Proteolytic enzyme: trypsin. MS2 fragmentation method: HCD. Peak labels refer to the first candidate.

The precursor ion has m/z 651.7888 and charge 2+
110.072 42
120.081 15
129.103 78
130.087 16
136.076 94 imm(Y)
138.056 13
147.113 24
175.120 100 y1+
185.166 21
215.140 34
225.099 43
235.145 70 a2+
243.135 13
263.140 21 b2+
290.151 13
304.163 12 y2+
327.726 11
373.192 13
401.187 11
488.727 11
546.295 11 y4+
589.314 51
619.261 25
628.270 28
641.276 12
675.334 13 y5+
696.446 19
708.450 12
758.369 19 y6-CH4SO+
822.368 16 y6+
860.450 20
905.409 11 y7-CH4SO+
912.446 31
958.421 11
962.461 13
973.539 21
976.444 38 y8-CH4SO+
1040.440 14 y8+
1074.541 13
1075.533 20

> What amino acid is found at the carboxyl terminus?
R, arginine.

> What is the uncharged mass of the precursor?
The m/z less the proton mass (1.00728), all multiplied by 2, is 1301.563 Da.

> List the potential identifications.
* YVAM[Oxidation]M[Oxidation]ELEER (0.99)

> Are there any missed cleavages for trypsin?
Zero.

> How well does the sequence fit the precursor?
Against the calculated m/z of 651.7889, the error is -0.1 ppm.

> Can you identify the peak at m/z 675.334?
The peak at m/z 675.334 is assigned to y5+, which represents the last 5 residues (ELEER), charge 1+.